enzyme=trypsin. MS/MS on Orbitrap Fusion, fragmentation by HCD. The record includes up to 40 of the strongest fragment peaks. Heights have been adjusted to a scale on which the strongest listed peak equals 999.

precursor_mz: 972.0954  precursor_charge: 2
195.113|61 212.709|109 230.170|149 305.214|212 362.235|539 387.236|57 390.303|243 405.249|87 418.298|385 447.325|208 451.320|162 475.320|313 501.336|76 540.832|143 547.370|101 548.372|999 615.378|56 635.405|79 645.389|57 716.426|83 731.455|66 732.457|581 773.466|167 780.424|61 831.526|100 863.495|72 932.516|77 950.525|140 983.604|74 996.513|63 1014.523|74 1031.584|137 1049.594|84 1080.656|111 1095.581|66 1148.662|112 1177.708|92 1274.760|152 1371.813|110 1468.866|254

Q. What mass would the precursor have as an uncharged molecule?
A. 1942.176 Da. Working: subtract the proton mass 1.00728 from the m/z, then multiply by 2.

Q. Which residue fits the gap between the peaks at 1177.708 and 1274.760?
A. The gap amounts to 97.052; the matching residue is proline (P) at residue mass 97.053.

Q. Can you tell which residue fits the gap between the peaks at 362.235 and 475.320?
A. The peaks are 113.085 apart, matching leucine or isoleucine (L/I) with residue mass 113.084.

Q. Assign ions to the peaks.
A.
y7: 773.466
y9: 983.604
y10: 1080.656
y10(2+): 540.832
y11: 1177.708
y12: 1274.760
y13: 1371.813
y14: 1468.866
b1: 362.235
b2: 475.320
a2: 447.325
LPPP internal: 405.249
cleaved tag: 305.214

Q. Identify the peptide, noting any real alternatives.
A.
1. [+304.2071]-GLPPPPPPLPPPLPPR	0.99

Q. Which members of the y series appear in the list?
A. y7, y9, y10, y11, y12, y13 and y14.